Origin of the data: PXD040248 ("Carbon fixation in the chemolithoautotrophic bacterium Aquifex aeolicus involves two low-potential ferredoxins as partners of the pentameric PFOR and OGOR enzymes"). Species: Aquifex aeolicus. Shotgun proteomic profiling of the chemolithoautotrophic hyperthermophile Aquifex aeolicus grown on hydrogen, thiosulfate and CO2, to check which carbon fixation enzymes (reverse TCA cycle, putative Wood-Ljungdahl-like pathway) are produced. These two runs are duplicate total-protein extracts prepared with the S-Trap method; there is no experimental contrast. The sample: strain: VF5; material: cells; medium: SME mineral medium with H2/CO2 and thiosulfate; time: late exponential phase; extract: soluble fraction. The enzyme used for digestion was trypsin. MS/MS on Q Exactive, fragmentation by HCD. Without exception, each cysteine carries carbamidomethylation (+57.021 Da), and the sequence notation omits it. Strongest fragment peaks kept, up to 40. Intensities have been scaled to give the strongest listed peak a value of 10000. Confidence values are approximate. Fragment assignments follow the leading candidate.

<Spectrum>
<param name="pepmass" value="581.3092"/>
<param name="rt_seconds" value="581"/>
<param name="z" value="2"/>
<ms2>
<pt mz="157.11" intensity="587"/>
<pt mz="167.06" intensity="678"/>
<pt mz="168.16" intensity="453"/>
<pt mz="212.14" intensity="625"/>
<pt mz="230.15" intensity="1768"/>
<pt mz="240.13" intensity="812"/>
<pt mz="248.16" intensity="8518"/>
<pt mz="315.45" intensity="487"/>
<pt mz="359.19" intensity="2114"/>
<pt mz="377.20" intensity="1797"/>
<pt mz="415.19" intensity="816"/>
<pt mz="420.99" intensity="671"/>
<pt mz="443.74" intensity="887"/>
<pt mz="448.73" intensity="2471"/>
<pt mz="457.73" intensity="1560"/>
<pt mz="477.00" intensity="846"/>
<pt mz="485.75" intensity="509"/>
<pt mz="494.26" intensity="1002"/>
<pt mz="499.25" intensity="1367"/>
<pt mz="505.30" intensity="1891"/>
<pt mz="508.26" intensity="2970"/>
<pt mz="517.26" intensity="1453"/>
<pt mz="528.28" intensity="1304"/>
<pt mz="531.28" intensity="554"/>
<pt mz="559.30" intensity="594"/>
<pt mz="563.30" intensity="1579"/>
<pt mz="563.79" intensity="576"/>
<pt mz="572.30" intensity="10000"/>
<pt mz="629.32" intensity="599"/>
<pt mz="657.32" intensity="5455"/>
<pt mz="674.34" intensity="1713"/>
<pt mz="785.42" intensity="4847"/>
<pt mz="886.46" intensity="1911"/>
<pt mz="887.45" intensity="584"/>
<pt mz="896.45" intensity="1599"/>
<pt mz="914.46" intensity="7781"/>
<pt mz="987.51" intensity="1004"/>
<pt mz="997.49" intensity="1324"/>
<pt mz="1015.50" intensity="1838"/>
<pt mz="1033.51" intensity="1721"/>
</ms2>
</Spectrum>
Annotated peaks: 248.16: y(2) +TK, 377.20: y(3) +E, 505.30: y(4) +K, 415.19: b(3) +REE, 528.28: b(4) +I, 657.32: b(5) +E, 785.42: b(6) +K, 914.46: b(7) +E, 457.73: b(7)^2+, 1015.50: b(8) +T, 508.26: b(8)^2+, 230.15: y(2)-H2O, 359.19: y(3)-H2O, 494.26: y(8)-H2O^2+, 896.45: b(7)-H2O, 448.73: b(7)-H2O^2+, 997.49: b(8)-H2O, 499.25: b(8)-H2O^2+, 886.46: a(7), 987.51: a(8), 572.30: p-H2O^2+
Match: REEIEKETK
Est. probability: 0.99
Competing matches: nothing close
PTMs: none | Formula: C48H84N14O19 | Bonds covered: 6 of 8 | Source protein: tRNA (guanine(26)-N(2)/guanine(27)-N(2))-dimethyltransferase (trm1, O67010) | Protein's organism: Aquifex aeolicus | Precursor neutral mass: 1160.604 Da